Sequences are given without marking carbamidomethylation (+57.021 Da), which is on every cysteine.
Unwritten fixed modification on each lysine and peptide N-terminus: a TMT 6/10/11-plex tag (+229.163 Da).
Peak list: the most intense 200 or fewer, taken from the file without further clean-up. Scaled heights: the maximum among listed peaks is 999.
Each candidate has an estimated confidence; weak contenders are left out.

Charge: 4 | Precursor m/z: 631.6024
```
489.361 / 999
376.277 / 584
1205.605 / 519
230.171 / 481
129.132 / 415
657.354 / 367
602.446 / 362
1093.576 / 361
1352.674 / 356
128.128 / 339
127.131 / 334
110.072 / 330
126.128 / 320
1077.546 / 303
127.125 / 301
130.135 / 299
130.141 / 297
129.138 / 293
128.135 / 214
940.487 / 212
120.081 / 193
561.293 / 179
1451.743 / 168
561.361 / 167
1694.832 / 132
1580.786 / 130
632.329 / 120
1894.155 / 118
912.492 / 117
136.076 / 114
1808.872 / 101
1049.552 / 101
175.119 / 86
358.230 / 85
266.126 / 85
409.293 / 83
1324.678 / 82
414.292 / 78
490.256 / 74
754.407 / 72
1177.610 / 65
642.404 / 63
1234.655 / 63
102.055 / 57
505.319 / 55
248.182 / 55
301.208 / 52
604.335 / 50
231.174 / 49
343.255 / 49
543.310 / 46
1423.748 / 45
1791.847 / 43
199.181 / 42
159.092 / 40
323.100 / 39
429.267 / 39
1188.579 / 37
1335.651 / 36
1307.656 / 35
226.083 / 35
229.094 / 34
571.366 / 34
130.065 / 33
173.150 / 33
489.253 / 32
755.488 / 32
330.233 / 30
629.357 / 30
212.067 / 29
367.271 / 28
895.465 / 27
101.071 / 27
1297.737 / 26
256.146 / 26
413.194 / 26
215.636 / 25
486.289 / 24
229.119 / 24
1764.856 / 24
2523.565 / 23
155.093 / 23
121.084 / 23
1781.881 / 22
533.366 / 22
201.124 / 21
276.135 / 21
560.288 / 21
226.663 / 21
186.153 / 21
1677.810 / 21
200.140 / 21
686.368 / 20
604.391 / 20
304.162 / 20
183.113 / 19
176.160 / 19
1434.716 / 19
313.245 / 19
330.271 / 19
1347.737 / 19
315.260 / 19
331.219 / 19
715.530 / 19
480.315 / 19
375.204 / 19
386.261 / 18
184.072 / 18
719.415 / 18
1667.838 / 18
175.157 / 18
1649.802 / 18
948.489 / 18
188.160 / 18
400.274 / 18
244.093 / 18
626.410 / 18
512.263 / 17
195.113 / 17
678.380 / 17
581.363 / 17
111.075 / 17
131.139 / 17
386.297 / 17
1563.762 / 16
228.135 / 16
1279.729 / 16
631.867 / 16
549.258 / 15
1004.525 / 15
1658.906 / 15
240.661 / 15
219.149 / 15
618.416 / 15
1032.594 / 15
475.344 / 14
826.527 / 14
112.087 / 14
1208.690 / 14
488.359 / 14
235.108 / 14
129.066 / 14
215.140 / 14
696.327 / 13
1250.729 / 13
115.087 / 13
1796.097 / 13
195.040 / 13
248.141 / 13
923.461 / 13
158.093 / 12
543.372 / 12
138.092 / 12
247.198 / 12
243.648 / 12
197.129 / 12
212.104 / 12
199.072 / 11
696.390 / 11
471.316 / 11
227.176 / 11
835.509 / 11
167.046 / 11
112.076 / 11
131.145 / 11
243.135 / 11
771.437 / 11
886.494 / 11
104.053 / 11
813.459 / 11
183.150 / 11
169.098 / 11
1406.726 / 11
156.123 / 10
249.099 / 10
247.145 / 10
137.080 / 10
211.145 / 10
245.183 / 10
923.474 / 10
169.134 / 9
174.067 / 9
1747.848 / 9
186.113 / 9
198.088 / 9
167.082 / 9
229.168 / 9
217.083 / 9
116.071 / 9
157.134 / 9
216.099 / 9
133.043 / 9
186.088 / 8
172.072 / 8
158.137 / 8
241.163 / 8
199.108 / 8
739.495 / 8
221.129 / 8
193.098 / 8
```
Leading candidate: QAGGNPWHQFVENNLILK - firm
Intensity explained: 74%
Organism: Homo sapiens
Assignments: 376.277 -> y1, 489.361 -> y2, 245.183 -> y2^2+, 602.446 -> y3, 715.530 -> y4, 358.230 -> b1, 429.267 -> b2, 486.289 -> b3, 543.310 -> b4, 657.354 -> b5, 754.407 -> b6, 940.487 -> b7, 1077.546 -> b8, 1205.605 -> b9, 1352.674 -> b10, 1451.743 -> b11, 1580.786 -> b12, 1694.832 -> b13, 1808.872 -> b14, 923.461 -> b7-17, 1188.579 -> b9-17, 1335.651 -> b10-17, 1434.716 -> b11-17, 1563.762 -> b12-17, 1677.810 -> b13-17, 1791.847 -> b14-17, 330.233 -> a1, 629.357 -> a5, 912.492 -> a7, 1049.552 -> a8, 1177.610 -> a9, 1324.678 -> a10, 1423.748 -> a11, 129.066 -> int(AG), 172.072 -> int(GN), 186.088 -> int(AGG), 199.181 -> int(LI-28), 200.140 -> int(NL-28), 201.124 -> int(VE-28), 212.104 -> int(NP), 216.099 -> int(EN-28), 219.149 -> int(FV-28), 226.083 -> int(EN-18), 227.176 -> int(LI), 228.135 -> int(NL), 229.094 -> int(NN), 229.119 -> int(VE), 244.093 -> int(EN), 247.145 -> int(FV), 248.141 -> int(QF-28), 266.126 -> int(HQ), 276.135 -> int(QF), 375.204 -> int(QFV), 413.194 -> int(HQF), 512.263 -> int(HQFV), 549.258 -> int(PWHQ), 696.327 -> int(PWHQF), 101.071 -> Imm-Q, 102.055 -> Imm-E, 110.072 -> Imm-H, 120.081 -> Imm-F, 159.092 -> Imm-W, 230.171 -> intact tag, 126.128 -> reporter ion, 127.125 -> reporter ion, 127.131 -> reporter ion, 128.128 -> reporter ion, 128.135 -> reporter ion, 129.132 -> reporter ion, 129.138 -> reporter ion, 130.135 -> reporter ion, 130.141 -> reporter ion, 131.139 -> reporter ion, 131.145 -> reporter ion, 111.075 -> Imm-H isotope, 121.084 -> Imm-F isotope, 231.174 -> intact tag isotope

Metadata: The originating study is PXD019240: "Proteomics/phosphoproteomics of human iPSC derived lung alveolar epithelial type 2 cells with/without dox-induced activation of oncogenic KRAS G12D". Species: Homo sapiens. Conditions of this sample: strain: iPSC line with NKX2-1 GFP and SFTPC tdTomato reporters; material: iPSC-derived alveolar epithelial type 2 cells; genotype: doxycycline-inducible KRAS G12D in AAVS1; extract: whole proteome; tmt mix: doxycycline vs vehicle. Peptides were produced with trypsin as the protease. The mass spectrometer was Q Exactive HF-X. Where isotope peaks gave a fragment's charge, it was converted to its singly charged m/z.